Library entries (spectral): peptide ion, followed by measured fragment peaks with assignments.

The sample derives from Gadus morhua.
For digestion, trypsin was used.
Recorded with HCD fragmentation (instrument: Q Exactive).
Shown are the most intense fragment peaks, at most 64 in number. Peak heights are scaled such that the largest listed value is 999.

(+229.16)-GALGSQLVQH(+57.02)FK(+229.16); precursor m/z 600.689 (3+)
110.072: 418 Imm-H,
120.081: 278 Imm-F,
125.285: 58,
132.081: 66,
136.076: 157,
143.118: 124,
159.092: 458,
167.093: 422,
173.150: 51,
175.119: 79,
176.160: 50,
197.932: 49,
230.170: 689 cleaved tag,
246.124: 76,
248.181: 999,
266.179: 135,
278.125: 48,
285.087: 48,
306.120: 60,
307.695: 50,
308.687: 84,
329.239: 52,
342.156: 73,
343.254: 97,
358.229: 77 b_2,
359.216: 165 y_3²⁺,
363.211: 50,
376.276: 522 y_1,
414.240: 62,
414.731: 72 y_4-NH3²⁺,
442.323: 63,
456.339: 64,
463.308: 249,
471.313: 120 b_3,
501.324: 125,
523.345: 458 y_2,
528.335: 158 b_4,
531.350: 149,
559.345: 129,
561.328: 59,
564.356: 308,
572.398: 79,
597.357: 67 b_5-H2O,
605.341: 49,
615.367: 138 b_5,
661.373: 67,
670.435: 78,
673.388: 303,
679.383: 327,
715.431: 85 a_6,
717.426: 256 y_3,
725.415: 53 b_6-H2O,
743.426: 520 b_6,
758.478: 141,
786.473: 138,
828.459: 120 y_4-NH3,
845.477: 58 y_4,
855.494: 102,
856.510: 300 b_7,
865.464: 66,
873.505: 131,
944.553: 50 y_5,
955.579: 124 b_8,
1083.640: 98 b_9
Confidence in the match: 0.90